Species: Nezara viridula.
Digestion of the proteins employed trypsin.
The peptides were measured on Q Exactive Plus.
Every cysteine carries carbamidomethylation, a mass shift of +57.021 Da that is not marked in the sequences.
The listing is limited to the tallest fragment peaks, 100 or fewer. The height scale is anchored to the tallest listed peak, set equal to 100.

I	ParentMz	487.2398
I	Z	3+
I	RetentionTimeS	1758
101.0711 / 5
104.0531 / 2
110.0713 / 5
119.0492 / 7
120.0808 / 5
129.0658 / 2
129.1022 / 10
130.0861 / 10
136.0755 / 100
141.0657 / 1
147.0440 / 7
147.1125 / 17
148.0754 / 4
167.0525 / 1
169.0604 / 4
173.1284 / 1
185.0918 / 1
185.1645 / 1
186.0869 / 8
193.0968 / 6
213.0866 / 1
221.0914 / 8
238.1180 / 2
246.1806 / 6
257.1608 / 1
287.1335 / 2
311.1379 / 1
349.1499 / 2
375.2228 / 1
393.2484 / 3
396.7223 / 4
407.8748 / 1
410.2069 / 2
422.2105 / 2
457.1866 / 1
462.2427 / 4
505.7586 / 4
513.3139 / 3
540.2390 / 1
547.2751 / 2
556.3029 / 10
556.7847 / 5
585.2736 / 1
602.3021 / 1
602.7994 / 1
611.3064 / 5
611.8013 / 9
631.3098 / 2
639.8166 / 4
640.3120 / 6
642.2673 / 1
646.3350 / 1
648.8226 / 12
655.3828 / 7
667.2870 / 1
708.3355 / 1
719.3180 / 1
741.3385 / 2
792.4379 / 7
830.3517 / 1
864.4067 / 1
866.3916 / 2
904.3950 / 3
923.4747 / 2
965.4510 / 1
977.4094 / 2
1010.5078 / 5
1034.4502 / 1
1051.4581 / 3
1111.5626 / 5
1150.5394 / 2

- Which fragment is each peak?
  imm. Q = 101.0711 | imm. M = 104.0531 | imm. H = 110.0713 | imm. F = 120.0808 | y1-H2O = 129.1022 | y1-NH3 = 130.0861 | imm. Y = 136.0755 | y1 = 147.1125 | int GQ = 186.0869 | a2 = 193.0968 | b2 = 221.0914 | y2 = 246.1806 | int GQT = 287.1335 | int YF = 311.1379 | b3 = 349.1499 | y3 = 393.2484 | y6²⁺ = 396.7223 | int VYF = 410.2069 | int TSMH = 457.1866 | y7²⁺ = 462.2427 | y8²⁺ = 505.7586 | y9-H2O²⁺ = 547.2751 | y10-H2O²⁺ = 611.3064 | y10-NH3²⁺ = 611.8013 | y11-H2O²⁺ = 639.8166 | y11-NH3²⁺ = 640.3120 | y11²⁺ = 648.8226 | y5 = 655.3828 | y6 = 792.4379 | b8 = 904.3950 | y7 = 923.4747 | y8 = 1010.5078 | y9 = 1111.5626

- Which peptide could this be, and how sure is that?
  YGQTSMHVYFVK
Confidence: very high